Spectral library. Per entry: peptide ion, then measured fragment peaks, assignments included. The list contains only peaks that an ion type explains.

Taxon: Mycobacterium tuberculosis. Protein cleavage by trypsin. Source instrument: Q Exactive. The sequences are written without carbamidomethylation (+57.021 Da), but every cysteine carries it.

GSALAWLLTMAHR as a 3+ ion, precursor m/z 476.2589
1) 157.134=28 = internal AL-28
2) 159.091=100 = imm(W)
3) 175.118=48 = y1
4) 185.129=42 = internal AL
5) 198.086=58 = b3-18
6) 383.219=40 = y3
7) 514.252=34 = y4
8) 615.301=94 = y5
9) 728.390=93 = y6
10) 841.487=43 = y7
Match probability: 99%

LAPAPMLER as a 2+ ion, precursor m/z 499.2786
1) 157.134=25 = a2
2) 175.118=27 = y1
3) 548.279=30 = y4
4) 645.344=100 = y5
5) 813.435=49 = y7
Match probability: 99%

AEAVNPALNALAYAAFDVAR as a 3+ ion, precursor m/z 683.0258
1) 173.091=41 = a2
2) 175.119=58 = y1
3) 201.086=78 = b2
4) 212.102=24 = internal NP
5) 235.106=31 = internal AY
6) 272.124=70 = b3
7) 345.228=65 = y3
8) 460.249=24 = y4
9) 467.261=14 = internal PALNA
10) 485.232=18 = b5
11) 607.317=62 = y5
12) 678.365=89 = y6
13) 749.390=87 = y7
14) 880.448=15 = b9
15) 912.460=100 = y8
16) 951.480=30 = b10
17) 983.490=74 = y9
18) 1096.562=15 = y10
Match probability: 99%

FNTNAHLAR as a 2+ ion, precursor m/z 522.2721
1) 110.072=13 = imm(H)
2) 120.082=100 = imm(F)
3) 175.118=40 = y1
4) 209.103=9 = internal AH
5) 234.126=7 = a2
6) 245.092=12 = b2-17
7) 246.159=12 = y2
8) 262.120=18 = b2
9) 359.239=18 = y3
10) 496.296=21 = y4
11) 567.341=20 = y5
12) 681.389=20 = y6
13) 782.422=32 = y7
Match probability: 99%

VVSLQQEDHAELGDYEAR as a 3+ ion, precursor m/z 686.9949
1) 158.092=20 = y1-17
2) 171.149=100 = a2
3) 175.119=82 = y1
4) 199.144=43 = b2
5) 246.154=34 = y2
6) 286.174=33 = b3
7) 538.261=41 = y4
8) 710.310=24 = y6
9) 823.388=19 = y7
10) 952.426=22 = y8
11) 1023.477=28 = y9
12) 1160.553=23 = y10
Match probability: 99%